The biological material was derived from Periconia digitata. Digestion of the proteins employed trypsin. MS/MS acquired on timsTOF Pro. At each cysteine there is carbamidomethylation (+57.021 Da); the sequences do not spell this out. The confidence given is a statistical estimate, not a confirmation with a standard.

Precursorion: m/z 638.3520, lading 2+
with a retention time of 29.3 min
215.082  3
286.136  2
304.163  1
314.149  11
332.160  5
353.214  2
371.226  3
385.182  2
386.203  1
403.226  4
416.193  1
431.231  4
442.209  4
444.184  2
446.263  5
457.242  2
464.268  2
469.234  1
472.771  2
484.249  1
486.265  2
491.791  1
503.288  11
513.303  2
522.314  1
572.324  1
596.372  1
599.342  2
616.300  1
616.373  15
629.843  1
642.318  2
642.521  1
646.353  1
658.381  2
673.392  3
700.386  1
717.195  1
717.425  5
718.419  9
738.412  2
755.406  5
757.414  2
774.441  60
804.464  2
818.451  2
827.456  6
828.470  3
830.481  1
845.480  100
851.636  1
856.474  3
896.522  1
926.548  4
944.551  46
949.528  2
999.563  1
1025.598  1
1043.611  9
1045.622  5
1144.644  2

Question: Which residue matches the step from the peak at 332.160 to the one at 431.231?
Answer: Delta = 99.071; match: valine (V) (residue mass 99.068).

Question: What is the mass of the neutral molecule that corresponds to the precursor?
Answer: That works out to 1274.689 Da: (m/z − 1.00728) × 2.

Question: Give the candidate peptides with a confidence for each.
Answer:
- MTVVAGTLGSALR, 99%

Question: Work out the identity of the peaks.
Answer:
ion	m/z
y4	446.263
y5	503.288
y6	616.373
y7	717.425
y8	774.441
y9	845.480
y10	944.551
y10++	472.771
y11	1043.611
y11++	522.314
y12	1144.644
b3	332.160
b4	431.231
y5-NH3	486.265
y6-NH3	599.342
y7-NH3	700.386
y8-NH3	757.414
y9-H2O	827.456
y9-NH3	828.470
y10-H2O	926.548
y10-NH3++	464.268
y11-H2O	1025.598
y11-H2O++	513.303
b2-H2O	215.082
b3-H2O	314.149
b5-H2O	484.249
b7-H2O	642.318
b8-H2O	755.406
a3	304.163
parent-NH3++	629.843
int TVVA	371.226

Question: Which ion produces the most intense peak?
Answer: It is y9 at m/z 845.480: the last 9 residues (AGTLGSALR), charge 1+.

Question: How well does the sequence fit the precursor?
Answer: Compared with the calculated m/z (638.3581), the error amounts to -9.6 ppm.

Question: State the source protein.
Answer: Calcium-transporting ATPase (PDIGIT_LOCUS1815, A0A9W4XQC6), residues 608 to 620.